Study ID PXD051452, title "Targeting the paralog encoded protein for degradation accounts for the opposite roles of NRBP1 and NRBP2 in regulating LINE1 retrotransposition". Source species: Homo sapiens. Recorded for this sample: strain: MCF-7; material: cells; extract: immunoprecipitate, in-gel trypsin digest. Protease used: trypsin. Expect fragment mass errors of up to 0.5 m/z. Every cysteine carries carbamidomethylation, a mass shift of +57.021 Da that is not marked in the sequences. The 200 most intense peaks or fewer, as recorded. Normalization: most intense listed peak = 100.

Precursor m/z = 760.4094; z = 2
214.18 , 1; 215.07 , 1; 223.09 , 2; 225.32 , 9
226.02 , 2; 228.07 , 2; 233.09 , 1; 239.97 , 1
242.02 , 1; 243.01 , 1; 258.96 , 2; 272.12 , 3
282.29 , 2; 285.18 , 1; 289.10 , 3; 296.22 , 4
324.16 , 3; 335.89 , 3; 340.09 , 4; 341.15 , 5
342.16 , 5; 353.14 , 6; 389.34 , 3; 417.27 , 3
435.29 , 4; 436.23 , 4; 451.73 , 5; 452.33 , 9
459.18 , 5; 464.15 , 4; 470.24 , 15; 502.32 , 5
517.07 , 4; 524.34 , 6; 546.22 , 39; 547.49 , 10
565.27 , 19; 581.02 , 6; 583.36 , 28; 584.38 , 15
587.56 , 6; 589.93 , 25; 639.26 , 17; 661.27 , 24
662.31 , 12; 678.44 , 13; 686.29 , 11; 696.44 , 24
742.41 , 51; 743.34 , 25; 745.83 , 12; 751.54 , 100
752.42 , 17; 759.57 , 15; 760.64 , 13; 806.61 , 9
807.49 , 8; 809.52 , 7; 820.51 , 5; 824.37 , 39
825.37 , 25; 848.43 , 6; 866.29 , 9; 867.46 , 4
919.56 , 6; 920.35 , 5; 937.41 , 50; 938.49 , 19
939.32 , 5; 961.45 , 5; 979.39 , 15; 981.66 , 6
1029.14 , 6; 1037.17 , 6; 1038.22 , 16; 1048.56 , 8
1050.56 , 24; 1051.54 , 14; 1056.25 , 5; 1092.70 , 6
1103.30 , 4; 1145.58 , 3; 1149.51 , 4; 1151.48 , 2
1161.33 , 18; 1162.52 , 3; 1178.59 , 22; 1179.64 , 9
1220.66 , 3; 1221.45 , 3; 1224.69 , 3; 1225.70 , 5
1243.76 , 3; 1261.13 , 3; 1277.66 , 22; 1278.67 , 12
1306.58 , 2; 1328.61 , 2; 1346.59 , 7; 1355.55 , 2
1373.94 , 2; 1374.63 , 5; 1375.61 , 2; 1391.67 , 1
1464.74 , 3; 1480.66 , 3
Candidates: {"(+42.01)-SLVQIIYDENRK": 0.80, "(+42.01)-SIVQIIYDENRK": 0.10}
Neutral mass: 1518.804 Da
Fragment assignments for the first candidate:
  285.18 y2-H2O
  324.16 b3-H2O
  342.16 b3
  417.27 y3
  452.33 b4-H2O
  470.24 b4
  546.22 y4
  565.27 b5-H2O
  583.36 b5
  589.93 y9^2
  639.26 y10^2
  661.27 y5
  662.31 y5 M+1
  678.44 b6-H2O
  696.44 b6
  751.54 precursor-H2O^2
  824.37 y6
  825.37 y6 M+1
  937.41 y7
  938.49 y7 M+1
  1050.56 y8
  1051.54 y8 M+1
  1178.59 y9
  1179.64 y9 M+1
  1277.66 y10
  1278.67 y10 M+1